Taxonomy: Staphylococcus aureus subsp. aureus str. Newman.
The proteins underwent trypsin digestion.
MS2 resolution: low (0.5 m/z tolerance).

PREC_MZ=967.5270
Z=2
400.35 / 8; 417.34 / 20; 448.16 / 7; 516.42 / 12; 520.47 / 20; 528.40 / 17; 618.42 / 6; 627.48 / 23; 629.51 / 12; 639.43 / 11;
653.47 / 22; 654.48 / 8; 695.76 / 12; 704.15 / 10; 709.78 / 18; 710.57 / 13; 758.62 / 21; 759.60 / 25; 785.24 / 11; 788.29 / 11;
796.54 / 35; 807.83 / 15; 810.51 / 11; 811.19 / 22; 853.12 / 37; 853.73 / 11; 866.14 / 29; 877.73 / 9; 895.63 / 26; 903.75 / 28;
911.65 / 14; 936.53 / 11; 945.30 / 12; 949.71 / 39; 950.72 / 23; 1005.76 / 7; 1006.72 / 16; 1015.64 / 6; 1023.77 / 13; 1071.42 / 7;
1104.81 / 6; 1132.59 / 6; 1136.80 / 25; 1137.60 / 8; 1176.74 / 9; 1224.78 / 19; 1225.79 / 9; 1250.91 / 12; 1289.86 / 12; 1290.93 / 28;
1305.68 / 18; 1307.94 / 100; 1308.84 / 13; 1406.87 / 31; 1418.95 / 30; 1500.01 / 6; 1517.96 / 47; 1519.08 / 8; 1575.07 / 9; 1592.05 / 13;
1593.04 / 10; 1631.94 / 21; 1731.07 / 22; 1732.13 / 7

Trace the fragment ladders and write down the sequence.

The precursor appears at m/z 967.5270 with charge 2+; its neutral mass is 1933.039 Da.

Reading the y ions from the C-terminus, with water plus a proton (19.018) as the start:
y? 417.34: +398.32 = a gap (residues unknown)
y? 516.42: +99.08 = V
y? 629.51: +113.09 = L/I
y? 758.62: +129.11 = E
y? 895.63: +137.01 = H
y? 1023.77: +128.14 = K/Q
y? 1136.80: +113.03 = L/I
y? 1250.91: +114.11 = N
y? 1307.94: +57.03 = G
y? 1406.87: +98.93 = V
y? 1592.05: +185.18 = a gap that could be A + N, or G + K/Q
The gap from the last y ion to the whole peptide (MH+) is 342.00, which corresponds to a gap that could be R + W

b ladder, read from the N-terminal end, beginning with a proton (1.007):
b? 400.35: +399.34 = a gap (residues unknown)
b? 528.40: +128.05 = K/Q
b? 627.48: +99.08 = V
b? 911.65: +284.17 = a gap that could be F + H, or H + M(+15.99), or K/Q + R
b? 1176.74: +265.09 = a gap that could be H + K/Q
b? 1305.68: +128.94 = E
b? 1418.95: +113.27 = L/I
b? 1517.96: +99.01 = V
b? 1631.94: +113.98 = N
b? 1731.07: +99.13 = V
Going from the last b ion to the whole peptide (MH+ minus water): 184.97 = a gap that could be A + N, or G + K/Q

Given the precursor mass, the b ion at 400.35 and the y ion at 1592.05 break bonds that are 57.35 apart: G

Putting the steps together: (342.00 Da)G(K/Q)VGNL(K/Q)HELVNV(184.97 Da). This is not a full sequence. Read L as L or I.

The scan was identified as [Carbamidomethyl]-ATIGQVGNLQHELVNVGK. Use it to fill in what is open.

[Carbamidomethyl]-ATI weighs 342.190, for the gap of 342.00.
GK weighs 185.116, for the gap of 184.97.
The peptide's calculated mass is 1933.038 Da.

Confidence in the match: highly likely
Annotated peaks: 1307.94 (y12), 1517.96 (b14), 853.12 (y16++), 796.54 (y15++), 1406.87 (y13), 1418.95 (b13), 866.14 (b16++), 903.75 (y17++), 895.63 (y8), 1136.80 (y10), 627.48 (b6), 1731.07 (b16), 653.47 (b12++), 758.62 (y7), 1631.94 (b15), 417.34 (y4), 1305.68 (b12), 528.40 (b5), 1006.72 (y9-NH3), 911.65 (b9), 1023.77 (y9), 1308.84 (y12 iso1), 1592.05 (y15), 1250.91 (y11), 516.42 (y5), 629.51 (y6), 1289.86 (y12-H2O), 1593.04 (y15 iso1), 704.15 (y13++), 1176.74 (b11), 400.35 (b4), 1519.08 (b14 iso1), 1137.60 (y10 iso1), 1005.76 (y9-H2O), 1732.13 (b16 iso1), 1500.01 (b14-H2O)